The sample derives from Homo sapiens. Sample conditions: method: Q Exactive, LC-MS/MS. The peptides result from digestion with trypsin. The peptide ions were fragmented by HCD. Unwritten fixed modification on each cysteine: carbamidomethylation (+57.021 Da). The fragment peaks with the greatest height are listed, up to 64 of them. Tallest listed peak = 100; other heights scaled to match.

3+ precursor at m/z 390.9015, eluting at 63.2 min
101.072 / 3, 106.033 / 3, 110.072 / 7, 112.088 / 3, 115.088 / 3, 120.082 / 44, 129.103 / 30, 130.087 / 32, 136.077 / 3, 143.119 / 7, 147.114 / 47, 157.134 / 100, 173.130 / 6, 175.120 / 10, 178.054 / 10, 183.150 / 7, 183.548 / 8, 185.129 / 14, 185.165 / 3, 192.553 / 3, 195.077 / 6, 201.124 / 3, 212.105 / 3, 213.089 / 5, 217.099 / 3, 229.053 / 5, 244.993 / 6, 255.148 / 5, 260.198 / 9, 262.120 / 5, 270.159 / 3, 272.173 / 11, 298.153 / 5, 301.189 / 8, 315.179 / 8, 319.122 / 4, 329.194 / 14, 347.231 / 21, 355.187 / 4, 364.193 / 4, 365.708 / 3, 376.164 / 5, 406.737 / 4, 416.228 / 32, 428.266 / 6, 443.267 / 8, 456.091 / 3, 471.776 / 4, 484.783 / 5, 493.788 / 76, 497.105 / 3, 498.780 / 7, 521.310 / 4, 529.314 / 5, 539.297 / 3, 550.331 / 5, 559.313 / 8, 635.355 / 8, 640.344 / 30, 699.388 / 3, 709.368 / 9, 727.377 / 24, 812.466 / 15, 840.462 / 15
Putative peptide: AITGRIPDSLK, probability 0.99
Modified residues: none
Elemental formula: C51H91N15O16
Error: +5.0 ppm
Intensity explained: 51%
Cleavages seen: 7 of 10
From protein: C-terminal-binding protein 1 (CTBP1, Q13363)
Location: 338-348
Taxon: Homo sapiens
Precursor neutral mass: 1169.683 Da
Labelled peaks:
ion	m/z
a2	157.13
y9^2+	493.79
y1	147.11
y1-NH3	130.09
y1-H2O	129.10
y3	347.23
b2	185.13
y2	260.20
y8^2+	443.27
internal TGR	315.18
y5	559.31
internal ITGR	428.27
internal SL-CO	173.13
internal PD	213.09
y9-H2O^2+	484.78
y10^2+	550.33
internal SL	201.12
imm R-NH3	112.09